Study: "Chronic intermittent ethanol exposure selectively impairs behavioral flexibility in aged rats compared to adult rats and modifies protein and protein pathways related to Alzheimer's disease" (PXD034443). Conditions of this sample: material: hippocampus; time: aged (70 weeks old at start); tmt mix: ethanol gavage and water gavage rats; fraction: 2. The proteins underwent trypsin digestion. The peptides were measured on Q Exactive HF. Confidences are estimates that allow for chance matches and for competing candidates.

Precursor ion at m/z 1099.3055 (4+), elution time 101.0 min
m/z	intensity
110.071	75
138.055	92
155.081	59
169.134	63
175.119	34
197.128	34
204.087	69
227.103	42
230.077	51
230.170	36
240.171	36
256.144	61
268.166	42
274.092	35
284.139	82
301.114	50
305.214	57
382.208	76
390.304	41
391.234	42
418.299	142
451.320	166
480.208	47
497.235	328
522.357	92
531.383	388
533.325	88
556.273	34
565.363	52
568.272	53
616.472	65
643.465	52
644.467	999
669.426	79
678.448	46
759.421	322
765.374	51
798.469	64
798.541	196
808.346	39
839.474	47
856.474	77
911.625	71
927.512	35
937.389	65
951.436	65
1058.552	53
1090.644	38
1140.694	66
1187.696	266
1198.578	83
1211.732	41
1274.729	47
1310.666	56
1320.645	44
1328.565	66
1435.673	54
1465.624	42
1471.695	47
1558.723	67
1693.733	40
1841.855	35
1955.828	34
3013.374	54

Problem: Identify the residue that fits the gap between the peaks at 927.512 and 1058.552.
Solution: Gap 131.040: methionine (M), residue mass 131.040.

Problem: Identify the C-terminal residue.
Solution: Lysine [K].

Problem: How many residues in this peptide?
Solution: 33 residues.

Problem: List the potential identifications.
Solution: (+304.21)-ILIPGINDAVAPVTDEEHELYDHIDFDMEEFAK(+304.21)
Estimated probability: 99%

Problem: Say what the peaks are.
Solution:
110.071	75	H immonium
138.055	92	unknown
155.081	59	internal PG
169.134	63	internal PV-28
175.119	34	unknown
197.128	34	internal PV
204.087	69	unknown
227.103	42	unknown
230.077	51	internal ND
230.170	36	unknown
240.171	36	unknown
256.144	61	unknown
268.166	42	internal IPG
274.092	35	unknown
284.139	82	unknown
301.114	50	internal NDA
305.214	57	cleaved tag
382.208	76	internal PGIN
390.304	41	a1
391.234	42	unknown
418.299	142	b1
451.320	166	y1
480.208	47	unknown
497.235	328	internal PGIND
522.357	92	y2
531.383	388	b2
533.325	88	unknown
556.273	34	unknown
565.363	52	unknown
568.272	53	internal PGINDA
616.472	65	a3
643.465	52	unknown
644.467	999	b3
669.426	79	y3
678.448	46	unknown
759.421	322	unknown
765.374	51	unknown
798.469	64	y4
798.541	196	b5
808.346	39	unknown
839.474	47	unknown
856.474	77	unknown
911.625	71	b6
927.512	35	y5
937.389	65	unknown
951.436	65	unknown
1058.552	53	y6
1090.644	38	unknown
1140.694	66	b8
1187.696	266	unknown
1198.578	83	unknown
1211.732	41	b9
1274.729	47	unknown
1310.666	56	unknown
1320.645	44	y8
1328.565	66	unknown
1435.673	54	y9
1465.624	42	unknown
1471.695	47	unknown
1558.723	67	unknown
1693.733	40	unknown
1841.855	35	unknown
1955.828	34	unknown
3013.374	54	y22

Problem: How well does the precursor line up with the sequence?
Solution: The m/z calculates to 1099.3063, so the error is -0.7 ppm.

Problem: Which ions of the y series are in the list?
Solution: y1, y2, y3, y4, y5, y6, y8, y9 and y22.